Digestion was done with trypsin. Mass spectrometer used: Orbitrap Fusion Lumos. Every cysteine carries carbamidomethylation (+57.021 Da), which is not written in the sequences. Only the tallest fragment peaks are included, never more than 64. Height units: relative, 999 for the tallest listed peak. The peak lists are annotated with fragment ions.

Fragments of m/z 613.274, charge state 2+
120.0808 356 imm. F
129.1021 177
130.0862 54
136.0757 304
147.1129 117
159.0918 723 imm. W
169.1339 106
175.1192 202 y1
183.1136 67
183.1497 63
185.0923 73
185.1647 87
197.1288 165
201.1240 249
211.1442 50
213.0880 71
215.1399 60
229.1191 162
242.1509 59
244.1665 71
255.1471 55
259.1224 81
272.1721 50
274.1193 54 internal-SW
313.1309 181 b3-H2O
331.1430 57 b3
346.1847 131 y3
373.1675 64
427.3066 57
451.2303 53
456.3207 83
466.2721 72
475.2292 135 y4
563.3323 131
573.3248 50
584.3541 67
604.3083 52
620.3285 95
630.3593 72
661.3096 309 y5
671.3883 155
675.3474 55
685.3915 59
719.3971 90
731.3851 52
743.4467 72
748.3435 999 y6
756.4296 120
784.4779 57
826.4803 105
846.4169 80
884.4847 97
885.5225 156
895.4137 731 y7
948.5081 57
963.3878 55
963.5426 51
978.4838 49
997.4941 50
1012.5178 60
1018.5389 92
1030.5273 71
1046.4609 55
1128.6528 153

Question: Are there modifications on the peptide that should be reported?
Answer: No reportable modification.

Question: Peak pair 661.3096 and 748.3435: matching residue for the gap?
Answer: The match is serine (S): gap 87.0339, residue mass 87.0320.

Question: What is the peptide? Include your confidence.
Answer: GSWFSWENGR
Assignment confidence: 99%

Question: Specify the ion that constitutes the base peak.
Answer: m/z 748.3435 is identified as y6, representing the last 6 residues (SWENGR), charge 1+.

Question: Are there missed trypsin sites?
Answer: Missed cleavages: none.

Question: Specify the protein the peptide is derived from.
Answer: Uncharacterized protein (g.30992, A0A1B6GH00, Cuerna arida), residues 35 to 44.